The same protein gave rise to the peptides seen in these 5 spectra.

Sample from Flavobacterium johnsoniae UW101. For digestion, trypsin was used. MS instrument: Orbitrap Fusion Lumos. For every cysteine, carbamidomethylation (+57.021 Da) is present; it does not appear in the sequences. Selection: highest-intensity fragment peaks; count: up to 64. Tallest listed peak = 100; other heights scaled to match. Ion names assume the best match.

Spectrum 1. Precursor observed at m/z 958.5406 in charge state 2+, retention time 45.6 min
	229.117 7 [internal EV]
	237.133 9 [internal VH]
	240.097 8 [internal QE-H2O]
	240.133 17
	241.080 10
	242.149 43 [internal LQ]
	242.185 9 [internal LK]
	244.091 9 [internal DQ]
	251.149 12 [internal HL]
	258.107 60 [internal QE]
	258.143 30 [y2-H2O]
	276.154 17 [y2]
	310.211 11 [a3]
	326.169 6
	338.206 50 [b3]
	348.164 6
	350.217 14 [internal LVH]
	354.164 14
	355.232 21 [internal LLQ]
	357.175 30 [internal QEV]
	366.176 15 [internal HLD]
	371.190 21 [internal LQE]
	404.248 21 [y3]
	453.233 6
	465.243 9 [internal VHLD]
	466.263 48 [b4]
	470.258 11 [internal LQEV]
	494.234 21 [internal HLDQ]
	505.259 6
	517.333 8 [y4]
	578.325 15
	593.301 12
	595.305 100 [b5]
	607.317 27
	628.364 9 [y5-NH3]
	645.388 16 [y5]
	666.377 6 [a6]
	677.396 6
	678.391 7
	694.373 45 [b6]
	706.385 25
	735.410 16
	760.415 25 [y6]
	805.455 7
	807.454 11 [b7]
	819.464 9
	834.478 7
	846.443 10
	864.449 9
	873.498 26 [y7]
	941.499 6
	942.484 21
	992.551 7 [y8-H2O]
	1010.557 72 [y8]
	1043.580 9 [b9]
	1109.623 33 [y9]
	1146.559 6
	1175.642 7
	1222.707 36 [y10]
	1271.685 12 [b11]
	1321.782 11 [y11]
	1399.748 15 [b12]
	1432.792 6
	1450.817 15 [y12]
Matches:
#1 [Gln->pyro-Glu]-QLLQEVLVHLDQLKEK - 99%

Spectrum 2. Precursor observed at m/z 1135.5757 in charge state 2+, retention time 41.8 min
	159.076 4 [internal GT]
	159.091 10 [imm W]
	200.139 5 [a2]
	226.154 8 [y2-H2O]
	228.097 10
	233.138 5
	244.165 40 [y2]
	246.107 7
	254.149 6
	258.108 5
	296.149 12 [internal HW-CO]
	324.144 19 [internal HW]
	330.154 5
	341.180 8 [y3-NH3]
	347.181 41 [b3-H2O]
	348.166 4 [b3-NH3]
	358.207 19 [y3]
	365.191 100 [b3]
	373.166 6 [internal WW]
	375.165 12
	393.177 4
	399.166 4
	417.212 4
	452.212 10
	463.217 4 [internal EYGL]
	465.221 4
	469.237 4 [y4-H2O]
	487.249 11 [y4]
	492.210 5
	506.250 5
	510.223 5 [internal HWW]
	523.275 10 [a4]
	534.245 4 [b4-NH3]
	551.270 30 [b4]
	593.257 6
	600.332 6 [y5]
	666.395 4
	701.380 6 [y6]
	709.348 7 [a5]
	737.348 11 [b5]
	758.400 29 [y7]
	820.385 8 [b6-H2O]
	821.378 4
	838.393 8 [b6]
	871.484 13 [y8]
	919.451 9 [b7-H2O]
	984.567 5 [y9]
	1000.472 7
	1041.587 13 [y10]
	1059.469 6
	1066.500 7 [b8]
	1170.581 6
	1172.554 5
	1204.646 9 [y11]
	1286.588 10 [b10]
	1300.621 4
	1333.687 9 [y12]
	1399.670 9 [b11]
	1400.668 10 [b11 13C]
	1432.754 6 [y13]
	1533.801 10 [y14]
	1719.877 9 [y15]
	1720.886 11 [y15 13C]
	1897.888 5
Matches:
#1 NLHWWTVEYGLIGTIENPK - 99%

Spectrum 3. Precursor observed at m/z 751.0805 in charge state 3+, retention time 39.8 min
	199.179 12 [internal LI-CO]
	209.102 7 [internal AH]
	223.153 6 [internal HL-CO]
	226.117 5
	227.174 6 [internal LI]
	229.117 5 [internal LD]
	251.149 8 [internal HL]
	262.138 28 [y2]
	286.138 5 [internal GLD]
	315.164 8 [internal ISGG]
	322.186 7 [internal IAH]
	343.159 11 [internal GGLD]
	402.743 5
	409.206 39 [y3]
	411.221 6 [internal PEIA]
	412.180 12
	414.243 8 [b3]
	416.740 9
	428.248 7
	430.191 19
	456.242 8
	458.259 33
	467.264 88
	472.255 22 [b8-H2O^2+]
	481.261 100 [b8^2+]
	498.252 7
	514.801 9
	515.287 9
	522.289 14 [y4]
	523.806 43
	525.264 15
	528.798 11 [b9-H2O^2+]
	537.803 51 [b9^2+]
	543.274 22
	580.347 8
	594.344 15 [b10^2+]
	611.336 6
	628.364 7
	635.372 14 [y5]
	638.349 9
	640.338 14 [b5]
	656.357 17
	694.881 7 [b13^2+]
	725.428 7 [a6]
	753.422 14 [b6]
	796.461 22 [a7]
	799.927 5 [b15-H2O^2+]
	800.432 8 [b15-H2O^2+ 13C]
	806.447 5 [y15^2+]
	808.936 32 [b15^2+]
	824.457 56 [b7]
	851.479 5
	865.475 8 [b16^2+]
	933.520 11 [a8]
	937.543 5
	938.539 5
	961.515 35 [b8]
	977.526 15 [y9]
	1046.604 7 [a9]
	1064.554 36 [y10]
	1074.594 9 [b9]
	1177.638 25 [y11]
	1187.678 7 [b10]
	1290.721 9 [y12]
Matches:
#1 EKRPEIAHLISGGLDLIFDK - 99%

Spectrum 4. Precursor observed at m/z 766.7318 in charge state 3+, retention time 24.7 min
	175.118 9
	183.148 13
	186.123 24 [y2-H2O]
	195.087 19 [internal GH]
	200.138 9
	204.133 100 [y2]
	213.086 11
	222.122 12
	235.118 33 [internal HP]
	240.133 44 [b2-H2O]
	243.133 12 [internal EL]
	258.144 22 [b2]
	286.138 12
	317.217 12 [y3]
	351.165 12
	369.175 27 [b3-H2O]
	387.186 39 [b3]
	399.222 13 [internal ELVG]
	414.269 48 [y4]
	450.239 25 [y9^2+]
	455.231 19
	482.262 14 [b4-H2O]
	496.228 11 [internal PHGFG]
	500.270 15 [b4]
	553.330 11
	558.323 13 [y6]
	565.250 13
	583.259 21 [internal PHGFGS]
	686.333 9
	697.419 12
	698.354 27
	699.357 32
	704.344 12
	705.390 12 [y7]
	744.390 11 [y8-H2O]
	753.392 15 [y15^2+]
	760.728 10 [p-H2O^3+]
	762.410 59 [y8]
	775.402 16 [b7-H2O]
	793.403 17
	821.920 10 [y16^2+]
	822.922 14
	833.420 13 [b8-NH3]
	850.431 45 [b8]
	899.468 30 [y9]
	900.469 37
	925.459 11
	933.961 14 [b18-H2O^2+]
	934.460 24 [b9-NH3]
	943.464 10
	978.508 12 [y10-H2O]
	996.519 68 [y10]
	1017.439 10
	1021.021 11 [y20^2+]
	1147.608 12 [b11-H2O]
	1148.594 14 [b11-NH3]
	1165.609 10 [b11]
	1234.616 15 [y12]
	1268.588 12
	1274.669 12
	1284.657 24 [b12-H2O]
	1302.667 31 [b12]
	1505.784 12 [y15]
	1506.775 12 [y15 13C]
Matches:
#1 EKELVGHGTLTHPHGFGSPIGK - 99%

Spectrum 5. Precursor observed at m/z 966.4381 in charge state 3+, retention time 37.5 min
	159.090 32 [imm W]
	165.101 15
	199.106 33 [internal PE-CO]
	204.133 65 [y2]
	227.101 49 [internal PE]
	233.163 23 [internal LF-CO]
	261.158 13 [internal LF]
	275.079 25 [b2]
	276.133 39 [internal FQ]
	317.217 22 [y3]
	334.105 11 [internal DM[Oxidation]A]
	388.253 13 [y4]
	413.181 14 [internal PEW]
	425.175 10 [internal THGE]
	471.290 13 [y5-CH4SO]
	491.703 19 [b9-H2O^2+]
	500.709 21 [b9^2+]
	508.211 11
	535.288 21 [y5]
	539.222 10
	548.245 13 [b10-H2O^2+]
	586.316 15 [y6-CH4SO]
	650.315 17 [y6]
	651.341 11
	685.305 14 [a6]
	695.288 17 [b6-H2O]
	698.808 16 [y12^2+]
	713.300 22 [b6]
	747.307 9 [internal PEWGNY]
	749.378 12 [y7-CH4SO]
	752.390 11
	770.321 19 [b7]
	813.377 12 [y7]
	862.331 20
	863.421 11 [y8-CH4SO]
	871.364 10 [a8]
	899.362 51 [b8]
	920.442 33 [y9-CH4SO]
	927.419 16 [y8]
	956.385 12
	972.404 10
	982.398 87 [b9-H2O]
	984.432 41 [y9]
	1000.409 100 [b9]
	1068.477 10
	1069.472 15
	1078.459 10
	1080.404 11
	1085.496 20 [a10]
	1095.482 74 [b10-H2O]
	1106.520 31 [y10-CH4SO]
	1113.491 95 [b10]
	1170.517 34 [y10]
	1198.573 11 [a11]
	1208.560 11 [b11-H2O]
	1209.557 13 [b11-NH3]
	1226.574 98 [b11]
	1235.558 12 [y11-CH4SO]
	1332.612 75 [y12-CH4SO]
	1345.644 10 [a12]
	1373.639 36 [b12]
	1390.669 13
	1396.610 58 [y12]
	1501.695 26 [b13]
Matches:
#1 NCTVTHGETILFQPEWGNYDM[Oxidation]AIGK - 99%

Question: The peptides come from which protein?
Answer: Aromatic amino acid hydroxylase (Fjoh_1902, A5FIM7).

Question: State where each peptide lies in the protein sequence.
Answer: NLHWWTVEYGLIGTIENPK (214-232), EKELVGHGTLTHPHGFGSPIGK (355-376), NCTVTHGETILFQPEWGNYDMAIGK (435-459), QLLQEVLVHLDQLKEK (549-564), EKRPEIAHLISGGLDLIFDK (563-582).

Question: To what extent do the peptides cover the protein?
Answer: They account for 100 of the protein's 585 residues (17%).